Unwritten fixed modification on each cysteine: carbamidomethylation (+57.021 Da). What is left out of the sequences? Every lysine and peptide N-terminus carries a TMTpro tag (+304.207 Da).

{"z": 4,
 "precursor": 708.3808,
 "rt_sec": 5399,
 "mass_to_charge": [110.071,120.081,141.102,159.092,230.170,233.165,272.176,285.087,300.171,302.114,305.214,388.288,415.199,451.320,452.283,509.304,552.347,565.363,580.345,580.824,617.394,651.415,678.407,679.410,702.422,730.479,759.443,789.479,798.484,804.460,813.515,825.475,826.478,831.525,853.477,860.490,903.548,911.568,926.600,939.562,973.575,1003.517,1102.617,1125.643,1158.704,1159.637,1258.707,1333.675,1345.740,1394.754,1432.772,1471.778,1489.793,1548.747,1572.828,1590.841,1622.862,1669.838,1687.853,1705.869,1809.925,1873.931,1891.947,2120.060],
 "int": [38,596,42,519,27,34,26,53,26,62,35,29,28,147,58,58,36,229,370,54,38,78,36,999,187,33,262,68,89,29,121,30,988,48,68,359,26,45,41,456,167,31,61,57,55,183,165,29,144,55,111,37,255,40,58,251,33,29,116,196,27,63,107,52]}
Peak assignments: 110.071 -> immonium H | 120.081 -> immonium F | 159.092 -> immonium W | 272.176 -> int(LW-28) | 300.171 -> int(LW) | 302.114 -> int(WD) | 305.214 -> cleaved tag | 415.199 -> int(LWD) | 451.320 -> y1 | 452.283 -> b1 | 509.304 -> b2 | 552.347 -> a3 | 565.363 -> y2 | 580.345 -> b3 | 651.415 -> a4 | 679.410 -> b4 | 702.422 -> y3 | 759.443 -> y4 | 798.484 -> a5 | 826.478 -> b5 | 860.490 -> y5 | 911.568 -> a6 | 939.562 -> b6 | 973.575 -> y6 | 1102.617 -> y7 | 1125.643 -> b7 | 1159.637 -> y8 | 1258.707 -> y9 | 1345.740 -> y10 | 1432.772 -> y11 | 1471.778 -> y12-18 | 1489.793 -> y12 | 1590.841 -> y13 | 1687.853 -> y14-18 | 1705.869 -> y14 | 1873.931 -> y15-18 | 1891.947 -> y15
Peptide call: FGAVFLWDTGSSVGEITGHNK
Certainty: 99%
Mods: only the fixed ones | Elemental formula: C117[13C]14H198N28[15N]4O37 | Precursor error: -0.2 ppm | From protein: WD repeat-containing protein 1 (Wdr1, Q5RKI0) | Protein positions: 127-147 | Protein's organism: Rattus norvegicus | Neutral mass: 2829.494 Da | Residues the ladder does not order: none

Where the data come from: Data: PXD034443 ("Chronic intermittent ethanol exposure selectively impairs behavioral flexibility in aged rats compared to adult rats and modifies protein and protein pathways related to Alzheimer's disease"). Taxon: Rattus norvegicus. Sample details: material: hippocampus; time: young adult (8 weeks old at start); tmt mix: ethanol gavage and water gavage rats; fraction: 16. Proteolysis was carried out with trypsin. Instrument of acquisition: Q Exactive HF.